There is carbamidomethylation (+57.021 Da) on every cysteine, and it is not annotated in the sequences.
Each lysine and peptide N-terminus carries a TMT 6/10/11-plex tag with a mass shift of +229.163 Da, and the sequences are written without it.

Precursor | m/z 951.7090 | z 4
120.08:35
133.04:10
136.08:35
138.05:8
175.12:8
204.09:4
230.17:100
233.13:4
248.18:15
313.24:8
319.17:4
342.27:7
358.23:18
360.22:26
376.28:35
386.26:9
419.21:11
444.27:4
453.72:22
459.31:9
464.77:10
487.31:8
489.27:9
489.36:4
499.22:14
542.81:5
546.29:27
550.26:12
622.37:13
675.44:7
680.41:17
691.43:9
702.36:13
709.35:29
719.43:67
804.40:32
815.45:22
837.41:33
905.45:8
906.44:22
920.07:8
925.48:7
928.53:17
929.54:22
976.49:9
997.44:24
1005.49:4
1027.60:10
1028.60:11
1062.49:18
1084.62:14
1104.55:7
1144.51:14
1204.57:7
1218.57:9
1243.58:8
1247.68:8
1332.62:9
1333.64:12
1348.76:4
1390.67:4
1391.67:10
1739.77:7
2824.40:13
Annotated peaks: 376.28 is y1 +K; 358.23 is b1 +Q; 489.27 is b2 +M; 546.29 is b3 +G; 709.35 is b4 +Y; 837.41 is b5 +Q; 997.44 is b6 +C; 1144.51 is b7 +F; 1243.58 is b8 +V; 1739.77 is b12; 1062.49 is b15²⁺ +LRD; 1218.57 is b18²⁺ +PSQ; 1332.62 is b20²⁺ +ID; 459.31 is y2-CH4SO; 622.37 is y3-CH4SO; 719.43 is y4-CH4SO; 120.08 is immonium F; 133.04 is immonium C(cam); 136.08 is immonium Y; 230.17 is cleaved tag
Likeliest peptide: QMGYQCFVSFFDLRDPSQIDNNEPYM[+15.9949]K, 90%
Chemical formula: C163[13C]8H253N39[15N]2O51S3
Monoisotopic mass: 3802.7835 Da
Precursor error: +6.1 ppm
Matched intensity: 51%
Backbone bonds with an ion: 13 of 26
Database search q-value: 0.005
Order taken from the database: S9-D12, L13-D15, P16-Q18, I19-D20, N21-M26

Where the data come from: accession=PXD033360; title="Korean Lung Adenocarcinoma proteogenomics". Derived from Homo sapiens. Protease used: trypsin. Mass spectrometer: Q Exactive. Fragmentation method: HCD.